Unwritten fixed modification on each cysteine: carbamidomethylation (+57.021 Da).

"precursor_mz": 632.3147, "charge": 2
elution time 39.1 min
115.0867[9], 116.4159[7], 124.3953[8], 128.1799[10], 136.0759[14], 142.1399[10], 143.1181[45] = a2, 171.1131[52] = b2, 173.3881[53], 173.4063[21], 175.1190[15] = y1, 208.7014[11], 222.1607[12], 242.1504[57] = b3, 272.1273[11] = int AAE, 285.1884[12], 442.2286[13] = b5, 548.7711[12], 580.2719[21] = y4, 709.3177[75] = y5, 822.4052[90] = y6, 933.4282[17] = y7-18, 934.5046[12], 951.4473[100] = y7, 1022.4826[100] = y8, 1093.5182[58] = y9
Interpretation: GLAAELEEFER (prob. 0.99)
PTMs: none | Formula: C55H86N14O20 | Intensity explained: 77% | Protein's organism: Ferrimicrobium acidiphilum | Precursor neutral mass: 1262.615 Da | Order not fixed by the main ion series: G1-L2, E8-E10

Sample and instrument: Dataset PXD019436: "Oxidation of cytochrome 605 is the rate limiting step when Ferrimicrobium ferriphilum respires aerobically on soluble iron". The sample was taken from Ferrimicrobium acidiphilum DSM 19497. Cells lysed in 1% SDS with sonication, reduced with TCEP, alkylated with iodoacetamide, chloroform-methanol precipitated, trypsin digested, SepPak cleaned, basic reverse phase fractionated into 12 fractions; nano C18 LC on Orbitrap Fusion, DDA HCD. The sample: run type: fraction series; strain: DSM 19497; material: cells; fraction: basic reverse phase fraction 04. The digesting enzyme was trypsin. MS instrument: Orbitrap Fusion | fragmentation: HCD.